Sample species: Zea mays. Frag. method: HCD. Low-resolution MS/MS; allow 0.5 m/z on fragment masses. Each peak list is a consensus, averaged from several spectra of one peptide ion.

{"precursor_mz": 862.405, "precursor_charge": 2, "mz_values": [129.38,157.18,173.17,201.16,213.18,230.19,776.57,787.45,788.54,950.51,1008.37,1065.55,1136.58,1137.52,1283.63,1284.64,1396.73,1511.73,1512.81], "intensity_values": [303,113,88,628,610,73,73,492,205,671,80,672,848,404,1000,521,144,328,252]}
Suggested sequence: IVDIFADYADFC[+57.0215]FK (confident)
Modified residues: carbamidomethylation on C12; Chemical formula: C82H114N16O23S; Monoisotopic mass: 1722.7963 Da; Explained intensity: 82%; Order taken from the database: I1-V2, A9-K14
Peak assignments: 787.45 y6 | 950.51 y7 | 1065.55 y8 | 1136.58 y9 | 1283.63 y10 | 1396.73 y11 | 1511.73 y12 | 213.18 b2 | 788.54 y6 M+1 | 1137.52 y9 M+1 | 1284.64 y10 M+1 | 1512.81 y12 M+1